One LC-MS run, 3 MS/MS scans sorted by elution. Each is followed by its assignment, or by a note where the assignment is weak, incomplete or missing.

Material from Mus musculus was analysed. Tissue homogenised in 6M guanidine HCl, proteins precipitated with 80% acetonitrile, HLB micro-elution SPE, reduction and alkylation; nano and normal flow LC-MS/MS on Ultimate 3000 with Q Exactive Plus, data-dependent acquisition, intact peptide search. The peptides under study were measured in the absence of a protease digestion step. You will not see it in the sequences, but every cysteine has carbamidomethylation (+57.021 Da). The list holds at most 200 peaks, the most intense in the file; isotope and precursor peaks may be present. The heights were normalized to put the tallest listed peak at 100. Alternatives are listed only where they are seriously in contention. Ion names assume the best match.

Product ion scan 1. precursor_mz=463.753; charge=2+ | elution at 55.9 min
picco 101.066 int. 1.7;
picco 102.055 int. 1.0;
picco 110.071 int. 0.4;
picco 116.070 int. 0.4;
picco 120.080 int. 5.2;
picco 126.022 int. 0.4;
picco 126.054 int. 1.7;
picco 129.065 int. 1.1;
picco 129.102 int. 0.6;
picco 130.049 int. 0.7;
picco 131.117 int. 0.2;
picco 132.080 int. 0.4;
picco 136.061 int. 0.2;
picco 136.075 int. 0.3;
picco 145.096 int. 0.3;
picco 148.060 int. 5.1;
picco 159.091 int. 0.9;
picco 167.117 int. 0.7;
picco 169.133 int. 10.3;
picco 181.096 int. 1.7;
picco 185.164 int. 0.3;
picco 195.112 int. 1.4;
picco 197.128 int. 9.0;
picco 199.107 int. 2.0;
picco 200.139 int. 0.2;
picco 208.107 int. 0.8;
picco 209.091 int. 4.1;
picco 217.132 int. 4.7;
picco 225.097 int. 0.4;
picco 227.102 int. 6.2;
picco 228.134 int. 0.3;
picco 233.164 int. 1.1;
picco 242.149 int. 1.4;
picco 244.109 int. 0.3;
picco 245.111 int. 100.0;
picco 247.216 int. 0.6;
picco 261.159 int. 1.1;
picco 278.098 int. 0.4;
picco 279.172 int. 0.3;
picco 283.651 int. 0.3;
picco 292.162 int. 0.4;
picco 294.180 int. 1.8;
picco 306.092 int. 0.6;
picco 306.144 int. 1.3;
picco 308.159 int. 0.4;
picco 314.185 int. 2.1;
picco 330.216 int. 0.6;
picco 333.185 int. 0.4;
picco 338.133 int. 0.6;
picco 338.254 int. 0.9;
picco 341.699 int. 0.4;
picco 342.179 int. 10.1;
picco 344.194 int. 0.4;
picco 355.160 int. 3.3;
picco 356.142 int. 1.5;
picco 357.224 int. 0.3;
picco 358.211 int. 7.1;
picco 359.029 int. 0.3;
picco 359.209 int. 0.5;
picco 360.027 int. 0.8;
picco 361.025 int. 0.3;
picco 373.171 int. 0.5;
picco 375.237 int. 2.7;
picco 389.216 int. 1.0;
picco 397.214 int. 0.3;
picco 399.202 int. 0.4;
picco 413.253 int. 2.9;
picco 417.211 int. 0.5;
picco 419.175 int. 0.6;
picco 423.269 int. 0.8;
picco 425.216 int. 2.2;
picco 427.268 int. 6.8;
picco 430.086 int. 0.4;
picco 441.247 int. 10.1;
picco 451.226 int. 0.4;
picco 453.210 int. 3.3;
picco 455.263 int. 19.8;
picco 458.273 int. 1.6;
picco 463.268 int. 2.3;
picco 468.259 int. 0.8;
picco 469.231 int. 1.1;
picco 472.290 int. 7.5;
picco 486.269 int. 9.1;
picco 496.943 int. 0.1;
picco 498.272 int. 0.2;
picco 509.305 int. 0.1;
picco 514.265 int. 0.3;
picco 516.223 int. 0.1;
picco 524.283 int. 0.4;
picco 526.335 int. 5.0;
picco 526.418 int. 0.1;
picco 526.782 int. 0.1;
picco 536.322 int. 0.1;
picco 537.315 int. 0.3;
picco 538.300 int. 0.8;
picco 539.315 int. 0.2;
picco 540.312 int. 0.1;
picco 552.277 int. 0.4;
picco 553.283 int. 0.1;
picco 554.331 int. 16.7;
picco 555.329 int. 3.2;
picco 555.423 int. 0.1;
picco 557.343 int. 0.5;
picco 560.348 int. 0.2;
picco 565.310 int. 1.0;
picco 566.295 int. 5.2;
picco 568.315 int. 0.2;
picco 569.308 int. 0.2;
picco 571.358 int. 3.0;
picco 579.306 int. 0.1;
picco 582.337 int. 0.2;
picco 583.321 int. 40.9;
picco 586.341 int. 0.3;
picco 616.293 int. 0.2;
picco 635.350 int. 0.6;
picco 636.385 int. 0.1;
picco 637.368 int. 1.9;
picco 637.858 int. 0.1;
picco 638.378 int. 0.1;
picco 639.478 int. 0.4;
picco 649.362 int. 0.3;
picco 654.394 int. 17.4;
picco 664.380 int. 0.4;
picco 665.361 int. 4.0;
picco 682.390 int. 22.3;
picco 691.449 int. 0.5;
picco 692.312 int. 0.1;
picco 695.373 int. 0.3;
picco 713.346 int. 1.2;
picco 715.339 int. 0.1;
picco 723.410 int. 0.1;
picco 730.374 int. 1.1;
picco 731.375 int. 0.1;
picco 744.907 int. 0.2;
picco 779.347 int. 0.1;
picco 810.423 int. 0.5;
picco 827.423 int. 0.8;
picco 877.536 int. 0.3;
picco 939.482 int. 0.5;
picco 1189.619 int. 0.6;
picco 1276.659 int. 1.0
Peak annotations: 148.060 y_1, 245.111 y_2, 373.171 y_3, 730.374 y_6, 827.423 y_7, 197.128 b_2, 294.180 b_3, 441.247 b_4, 554.331 b_5, 682.390 b_6, 130.049 y_1-H2O, 227.102 y_2-H2O, 355.160 y_3-H2O, 356.142 y_3-NH3, 469.231 y_4-NH3, 616.293 y_5-NH3, 713.346 y_6-NH3, 536.322 b_5-H2O, 664.380 b_6-H2O, 665.361 b_6-NH3, 169.133 a_2, 413.253 a_4, 526.335 a_5, 654.394 a_6, 167.117 internal PP-CO, 195.112 internal PP, 233.164 internal FL-CO, 242.149 internal LQ, 261.159 internal FL, 342.179 internal PPF, 358.211 internal PFL, 389.216 internal FLQ, 455.263 internal PPFL, 486.269 internal PFLQ, 583.321 internal PPFLQ, 102.055 imm E, 120.080 imm F, 555.329 b_5+i, 731.375 y_6+i
Peptide call: VPPFLQPE, 0.95

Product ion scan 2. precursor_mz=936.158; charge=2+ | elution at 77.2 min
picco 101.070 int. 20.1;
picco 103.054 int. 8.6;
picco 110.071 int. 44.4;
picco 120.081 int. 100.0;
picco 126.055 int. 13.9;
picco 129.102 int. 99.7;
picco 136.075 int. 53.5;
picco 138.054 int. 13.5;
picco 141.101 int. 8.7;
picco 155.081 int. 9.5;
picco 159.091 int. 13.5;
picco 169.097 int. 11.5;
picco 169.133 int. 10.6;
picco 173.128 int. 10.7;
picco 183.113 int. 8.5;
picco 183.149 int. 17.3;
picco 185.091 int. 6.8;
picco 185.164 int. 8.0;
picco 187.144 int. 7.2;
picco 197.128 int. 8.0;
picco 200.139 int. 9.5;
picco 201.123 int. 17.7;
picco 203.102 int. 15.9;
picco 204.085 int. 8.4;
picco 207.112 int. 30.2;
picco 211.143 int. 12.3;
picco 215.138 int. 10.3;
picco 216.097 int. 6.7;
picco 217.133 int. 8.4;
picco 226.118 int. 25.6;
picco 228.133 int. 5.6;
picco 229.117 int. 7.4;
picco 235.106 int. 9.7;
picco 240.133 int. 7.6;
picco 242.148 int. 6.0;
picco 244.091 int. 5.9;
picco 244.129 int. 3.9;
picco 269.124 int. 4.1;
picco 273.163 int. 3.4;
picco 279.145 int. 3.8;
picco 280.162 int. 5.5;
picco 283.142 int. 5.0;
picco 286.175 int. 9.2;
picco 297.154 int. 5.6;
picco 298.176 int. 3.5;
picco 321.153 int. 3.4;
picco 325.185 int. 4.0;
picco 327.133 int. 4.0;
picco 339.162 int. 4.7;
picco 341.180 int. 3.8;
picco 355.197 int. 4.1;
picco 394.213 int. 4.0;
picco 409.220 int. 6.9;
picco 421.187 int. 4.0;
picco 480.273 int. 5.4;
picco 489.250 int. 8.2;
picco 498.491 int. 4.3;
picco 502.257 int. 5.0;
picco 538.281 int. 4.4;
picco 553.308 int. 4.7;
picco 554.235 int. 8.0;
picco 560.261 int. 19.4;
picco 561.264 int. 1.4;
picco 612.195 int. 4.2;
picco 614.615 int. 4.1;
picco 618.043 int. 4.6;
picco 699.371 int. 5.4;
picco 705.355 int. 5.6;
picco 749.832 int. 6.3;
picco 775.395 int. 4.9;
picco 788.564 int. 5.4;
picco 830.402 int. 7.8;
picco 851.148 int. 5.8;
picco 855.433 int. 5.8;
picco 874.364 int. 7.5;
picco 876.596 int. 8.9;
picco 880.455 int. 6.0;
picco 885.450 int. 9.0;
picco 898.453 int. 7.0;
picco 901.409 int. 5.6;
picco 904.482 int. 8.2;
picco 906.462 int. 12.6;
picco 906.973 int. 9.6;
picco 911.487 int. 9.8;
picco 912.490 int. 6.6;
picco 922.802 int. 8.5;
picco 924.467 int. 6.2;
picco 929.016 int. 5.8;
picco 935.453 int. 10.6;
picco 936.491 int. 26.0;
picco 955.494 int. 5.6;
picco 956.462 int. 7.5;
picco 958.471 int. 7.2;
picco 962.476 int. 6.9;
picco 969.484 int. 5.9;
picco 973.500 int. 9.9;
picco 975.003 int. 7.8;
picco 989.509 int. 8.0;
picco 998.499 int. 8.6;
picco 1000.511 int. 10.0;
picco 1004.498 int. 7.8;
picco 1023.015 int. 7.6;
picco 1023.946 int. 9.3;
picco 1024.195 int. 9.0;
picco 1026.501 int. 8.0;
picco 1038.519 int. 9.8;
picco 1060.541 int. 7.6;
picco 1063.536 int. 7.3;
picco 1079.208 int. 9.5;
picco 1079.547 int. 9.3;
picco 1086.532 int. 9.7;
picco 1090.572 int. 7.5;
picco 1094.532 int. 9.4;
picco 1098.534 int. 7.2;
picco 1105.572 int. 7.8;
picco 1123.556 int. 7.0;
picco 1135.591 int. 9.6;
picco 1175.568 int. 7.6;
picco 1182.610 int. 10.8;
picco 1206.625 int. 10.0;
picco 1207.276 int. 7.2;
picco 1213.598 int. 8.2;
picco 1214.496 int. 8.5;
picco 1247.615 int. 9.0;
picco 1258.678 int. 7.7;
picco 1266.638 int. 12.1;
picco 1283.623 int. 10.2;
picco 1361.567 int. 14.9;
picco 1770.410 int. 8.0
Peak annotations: no assignments
Peptide call: unassigned

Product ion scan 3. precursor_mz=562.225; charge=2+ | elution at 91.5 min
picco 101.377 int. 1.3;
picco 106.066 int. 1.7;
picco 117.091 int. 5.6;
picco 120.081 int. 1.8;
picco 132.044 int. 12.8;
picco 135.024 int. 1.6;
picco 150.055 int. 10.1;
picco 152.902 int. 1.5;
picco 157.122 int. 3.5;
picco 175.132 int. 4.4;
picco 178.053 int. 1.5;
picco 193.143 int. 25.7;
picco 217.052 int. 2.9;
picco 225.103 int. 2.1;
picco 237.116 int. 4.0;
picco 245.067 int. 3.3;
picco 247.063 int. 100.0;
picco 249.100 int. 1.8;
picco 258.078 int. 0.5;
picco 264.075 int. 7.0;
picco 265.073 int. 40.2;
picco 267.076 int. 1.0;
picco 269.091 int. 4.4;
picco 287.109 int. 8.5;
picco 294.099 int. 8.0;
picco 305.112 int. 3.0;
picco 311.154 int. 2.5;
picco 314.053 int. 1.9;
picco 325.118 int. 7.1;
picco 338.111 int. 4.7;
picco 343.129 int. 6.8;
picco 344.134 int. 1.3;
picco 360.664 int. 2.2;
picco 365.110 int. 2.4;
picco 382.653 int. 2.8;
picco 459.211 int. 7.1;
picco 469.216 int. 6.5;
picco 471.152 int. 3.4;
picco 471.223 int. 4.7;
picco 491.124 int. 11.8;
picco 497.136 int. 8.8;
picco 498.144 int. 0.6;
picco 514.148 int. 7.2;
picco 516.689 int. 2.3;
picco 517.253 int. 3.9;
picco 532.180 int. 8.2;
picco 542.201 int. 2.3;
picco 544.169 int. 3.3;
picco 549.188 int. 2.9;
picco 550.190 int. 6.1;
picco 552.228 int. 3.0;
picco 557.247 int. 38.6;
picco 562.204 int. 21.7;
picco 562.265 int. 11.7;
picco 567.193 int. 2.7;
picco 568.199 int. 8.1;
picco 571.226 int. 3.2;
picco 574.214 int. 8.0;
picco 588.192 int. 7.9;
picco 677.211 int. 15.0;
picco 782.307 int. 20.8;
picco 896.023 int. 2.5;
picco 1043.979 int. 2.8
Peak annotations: no assignments
Peptide call: unknown